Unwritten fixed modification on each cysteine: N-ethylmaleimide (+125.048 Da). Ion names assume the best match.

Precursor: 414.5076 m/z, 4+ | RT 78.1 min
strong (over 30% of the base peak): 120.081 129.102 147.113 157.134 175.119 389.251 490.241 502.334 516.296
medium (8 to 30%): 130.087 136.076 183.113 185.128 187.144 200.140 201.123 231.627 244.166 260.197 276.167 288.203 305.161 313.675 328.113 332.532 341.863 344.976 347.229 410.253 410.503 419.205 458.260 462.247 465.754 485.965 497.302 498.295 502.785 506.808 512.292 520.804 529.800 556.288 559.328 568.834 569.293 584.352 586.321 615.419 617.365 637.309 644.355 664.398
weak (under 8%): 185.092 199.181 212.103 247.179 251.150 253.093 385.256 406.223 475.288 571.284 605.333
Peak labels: 389.251 [y3], 502.334 [y4], 175.119 [y1], 520.804 [b9^2], 410.503 [prec-NH3^4 iso1], 664.398 [y11^2], 512.292 [b9-NH3^2], 502.785 [y8^2], 410.253 [prec-NH3^4], 288.203 [y2], 568.834 [b10-NH3^2], 559.328 [y9^2], 615.419 [y5], 200.140 [b2], 183.113 [b2-NH3], 485.965 [y12^3]
ID: KAKPLLHDHLITIR (prob. 99%)
Precursor error: -1.8 ppm; Intensity explained: 30%; Protein: Smallminded, isoform A (smid, Q9VS62); Residues: 3-16; Protein's organism: Drosophila melanogaster; Precursor neutral mass: 1654.001 Da; Stretches of unproven order: K1-A2, P4-L5, H7-H9

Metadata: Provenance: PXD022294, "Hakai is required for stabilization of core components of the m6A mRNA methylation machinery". The sample analysed here came from Drosophila melanogaster. Cleaved with trypsin. The peptide ions were fragmented by HCD; the mass spectrometer was Q Exactive Plus.